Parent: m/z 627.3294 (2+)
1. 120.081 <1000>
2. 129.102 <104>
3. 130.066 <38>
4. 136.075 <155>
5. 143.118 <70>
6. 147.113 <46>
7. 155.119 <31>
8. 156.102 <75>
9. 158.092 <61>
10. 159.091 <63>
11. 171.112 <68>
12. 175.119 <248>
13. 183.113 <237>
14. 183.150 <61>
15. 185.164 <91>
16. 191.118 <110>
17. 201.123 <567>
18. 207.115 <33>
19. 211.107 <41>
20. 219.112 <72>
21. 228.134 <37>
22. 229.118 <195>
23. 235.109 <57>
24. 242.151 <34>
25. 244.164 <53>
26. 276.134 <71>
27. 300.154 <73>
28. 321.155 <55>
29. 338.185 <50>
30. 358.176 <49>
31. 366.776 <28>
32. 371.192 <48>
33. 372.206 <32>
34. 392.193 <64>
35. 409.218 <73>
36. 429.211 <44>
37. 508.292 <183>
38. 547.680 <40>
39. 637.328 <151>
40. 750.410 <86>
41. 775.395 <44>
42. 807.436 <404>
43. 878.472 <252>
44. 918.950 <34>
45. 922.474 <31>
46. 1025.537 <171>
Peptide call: EVFAGLEVAYR
Reliability: secure
Alternative assignments: none close
Modified residues: none
Molecular formula: C58H88N14O17
Precursor error: -0.7 ppm
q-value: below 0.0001
Protein: Anaerobic C4-dicarboxylate transporter (dcuC, B4ESZ1)
Location: 291-301
Species: Proteus mirabilis
Stretches of unproven order: E1-V2
Labelled peaks:
mz,ion
120.081,imm(F)
136.075,imm(Y)
143.118,internal-GL-CO
158.092,y1-NH3
171.112,internal-GL
175.119,y1
191.118,internal-FA-CO
201.123,a2
207.115,internal-AY-CO
211.107,b2-H2O
219.112,internal-FA
229.118,b2
235.109,internal-AY
242.151,internal-AGL
276.134,internal-FAG
300.154,internal-GLE
321.155,y2-NH3
338.185,y2
358.176,b3-H2O
371.192,internal-AGLE
392.193,y3-NH3
409.218,y3
429.211,b4-H2O
508.292,y4
637.328,y5
750.410,y6
807.436,y7
878.472,y8
1025.537,y9

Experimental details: The study's record names Candida albicans and Proteus mirabilis HI4320. Recorded for this sample: strain: HI4320; medium: KBM cell culture medium; treatment: none (unconditioned medium); time: 5 h. Digested with trypsin. Mass spectrometer: Q Exactive HF.